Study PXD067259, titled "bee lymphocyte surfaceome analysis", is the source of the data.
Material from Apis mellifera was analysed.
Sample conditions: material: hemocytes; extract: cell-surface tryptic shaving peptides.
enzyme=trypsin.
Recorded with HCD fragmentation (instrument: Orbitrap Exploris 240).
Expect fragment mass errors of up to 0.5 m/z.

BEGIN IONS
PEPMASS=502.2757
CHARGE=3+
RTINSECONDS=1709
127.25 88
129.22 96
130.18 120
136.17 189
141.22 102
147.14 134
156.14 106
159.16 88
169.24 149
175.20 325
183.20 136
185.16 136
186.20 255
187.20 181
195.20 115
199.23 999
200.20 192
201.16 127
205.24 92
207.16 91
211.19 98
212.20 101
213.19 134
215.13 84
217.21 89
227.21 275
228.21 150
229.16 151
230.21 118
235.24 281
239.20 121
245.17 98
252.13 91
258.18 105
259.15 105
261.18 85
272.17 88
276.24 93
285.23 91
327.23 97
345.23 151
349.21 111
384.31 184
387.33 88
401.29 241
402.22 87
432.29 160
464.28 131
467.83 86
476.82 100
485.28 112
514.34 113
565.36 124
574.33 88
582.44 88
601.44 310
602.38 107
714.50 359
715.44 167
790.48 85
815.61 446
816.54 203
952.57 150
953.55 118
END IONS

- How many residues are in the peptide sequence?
  13 amino acid residues.

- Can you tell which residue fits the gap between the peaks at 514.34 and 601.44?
  Difference 87.10, in line with serine (S) (residue mass 87.03).

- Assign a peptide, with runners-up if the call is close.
  LIDPNHTLSLPER
Confidence in the match: high
Close rivals: none close

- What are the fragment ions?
  199.23 a2, 815.61 y7, 714.50 y6, 175.20 y1, 601.44 y5, 227.21 b2, 401.29 y3, 816.54 y7 isotope, 715.44 y6 isotope, 952.57 y8, 514.34 y4, 602.38 y5 isotope, 476.82 y8++, 582.44 y10++, 402.22 y3 isotope

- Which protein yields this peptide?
  Probable hydroxyacid-oxoacid transhydrogenase, mitochondrial (LOC100577856, A0A7M7MPS4), residues 227 to 239; the same sequence is also encoded elsewhere (other genes: 1).

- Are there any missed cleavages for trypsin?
  There are none.